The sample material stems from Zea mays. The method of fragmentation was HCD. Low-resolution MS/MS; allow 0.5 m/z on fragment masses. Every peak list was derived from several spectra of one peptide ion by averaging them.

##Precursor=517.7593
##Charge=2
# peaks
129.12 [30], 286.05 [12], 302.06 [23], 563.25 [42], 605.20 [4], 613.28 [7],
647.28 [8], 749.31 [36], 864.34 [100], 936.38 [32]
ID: VADDAVSTTR
Assignment confidence: strong
Formula: C41H71N13O18; Matched intensity: 65%; Backbone bonds with an ion: 3 of 9; Order not shown by the fragments: V1-A2, D4-A5, V6-R10
Peak identities:
| m/z | ion |
|---|---|
| 864.34 | y8 |
| 563.25 | y5 |
| 749.31 | y7 |
| 286.05 | b3 |